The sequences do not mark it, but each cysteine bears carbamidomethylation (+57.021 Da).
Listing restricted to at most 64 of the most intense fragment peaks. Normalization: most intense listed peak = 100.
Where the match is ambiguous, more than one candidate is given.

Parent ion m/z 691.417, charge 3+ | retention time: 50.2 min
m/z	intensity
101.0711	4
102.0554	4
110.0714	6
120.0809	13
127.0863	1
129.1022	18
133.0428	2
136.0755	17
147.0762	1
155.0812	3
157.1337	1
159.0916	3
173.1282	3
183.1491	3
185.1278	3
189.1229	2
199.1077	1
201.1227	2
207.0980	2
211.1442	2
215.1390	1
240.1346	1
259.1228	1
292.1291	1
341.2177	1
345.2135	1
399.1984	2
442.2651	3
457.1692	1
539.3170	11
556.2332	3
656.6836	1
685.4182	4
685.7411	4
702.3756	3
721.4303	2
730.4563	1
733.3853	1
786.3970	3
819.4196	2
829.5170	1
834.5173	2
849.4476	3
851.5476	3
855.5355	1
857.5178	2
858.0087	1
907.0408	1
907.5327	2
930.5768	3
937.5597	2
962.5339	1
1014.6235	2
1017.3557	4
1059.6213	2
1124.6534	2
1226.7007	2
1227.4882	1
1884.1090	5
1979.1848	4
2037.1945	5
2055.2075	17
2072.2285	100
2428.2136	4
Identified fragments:
189.1229: y2
730.4563: y7
829.5170: y8
930.5768: y9
851.5476: b8
1014.6235: b9
857.5178: b15^2
907.0408: b16^2
1884.1090: b17
341.2177: y4-H2O
721.4303: b7-NH3
834.5173: b8-NH3
1124.6534: b10-H2O
1226.7007: b11-NH3
1979.1848: b18-H2O
101.0711: a1
685.4182: precursor-H2O^3
685.7411: precursor-NH3^3
2072.2285: precursor
136.0755: imm. Y
ID: QALLRGVLYQTVSRKVALG, fairly high
PTMs: none; Elemental formula: C93H162N28O25; Monoisotopic mass: 2071.2266 Da; Bonds covered: 8 of 18; From protein: Collagen alpha-1(VI) chain (Col6a1, Q04857); Organism: Mus musculus; Precursor neutral mass: 2071.229 Da

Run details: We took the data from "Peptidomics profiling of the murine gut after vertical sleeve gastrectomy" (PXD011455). Organism of origin: Mus musculus. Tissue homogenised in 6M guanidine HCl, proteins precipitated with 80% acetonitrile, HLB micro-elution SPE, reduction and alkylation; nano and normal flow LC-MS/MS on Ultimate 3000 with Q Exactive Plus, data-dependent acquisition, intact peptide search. Measurement was carried out with no protease digestion.